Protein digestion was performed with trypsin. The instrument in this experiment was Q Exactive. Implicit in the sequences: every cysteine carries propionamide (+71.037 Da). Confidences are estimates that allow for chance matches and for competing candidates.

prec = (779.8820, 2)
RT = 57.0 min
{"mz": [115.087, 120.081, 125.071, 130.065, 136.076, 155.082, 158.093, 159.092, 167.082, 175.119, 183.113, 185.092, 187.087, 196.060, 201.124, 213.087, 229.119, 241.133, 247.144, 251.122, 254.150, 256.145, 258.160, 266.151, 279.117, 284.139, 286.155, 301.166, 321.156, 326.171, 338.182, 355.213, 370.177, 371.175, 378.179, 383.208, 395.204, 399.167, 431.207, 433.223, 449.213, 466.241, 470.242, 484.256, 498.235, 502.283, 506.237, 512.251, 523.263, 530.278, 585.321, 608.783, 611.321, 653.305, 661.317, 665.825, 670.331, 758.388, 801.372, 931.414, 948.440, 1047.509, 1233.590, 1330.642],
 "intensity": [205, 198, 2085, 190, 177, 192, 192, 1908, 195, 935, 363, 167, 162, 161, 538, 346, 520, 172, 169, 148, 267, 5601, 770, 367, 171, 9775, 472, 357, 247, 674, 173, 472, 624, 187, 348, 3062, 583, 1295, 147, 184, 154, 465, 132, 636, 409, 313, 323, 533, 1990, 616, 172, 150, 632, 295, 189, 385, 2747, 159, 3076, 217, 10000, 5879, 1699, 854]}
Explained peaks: 175.119 -> y1; 338.182 -> y2; 395.204 -> y3; 466.241 -> y4; 523.263 -> y5; 670.331 -> y6; 801.372 -> y7; 948.440 -> y8; 1047.509 -> y9; 1233.590 -> y10; 1330.642 -> y11; 665.825 -> y11++; 229.119 -> b2; 326.171 -> b3; 512.251 -> b4; 611.321 -> b5; 758.388 -> b6; 158.093 -> y1-NH3; 321.156 -> y2-NH3; 378.179 -> y3-NH3; 449.213 -> y4-NH3; 506.237 -> y5-NH3; 653.305 -> y6-NH3; 931.414 -> y8-NH3; 608.783 -> y10-NH3++; 201.124 -> a2; 484.256 -> a4; 185.092 -> internal-DP-CO; 213.087 -> internal-DP; 247.144 -> internal-VF; 251.122 -> internal-FM-CO; 256.145 -> internal-PW-CO; 258.160 -> internal-WV-CO; 279.117 -> internal-FM; 284.139 -> internal-PW; 286.155 -> internal-WV; 383.208 -> internal-PWV; 399.167 -> internal-DPW; 433.223 -> internal-WVF; 498.235 -> internal-DPWV; 530.278 -> internal-PWVF; 661.317 -> internal-PWVFM; 120.081 -> imm(F); 136.076 -> imm(Y); 159.092 -> imm(W)
Best hit: LDPWVFMFGAGYR
How sure: very strong, 99%
Modified residues: none | Elemental formula: C76H103N17O17S | Calculated mass: 1557.7439 Da | Error: +3.6 ppm | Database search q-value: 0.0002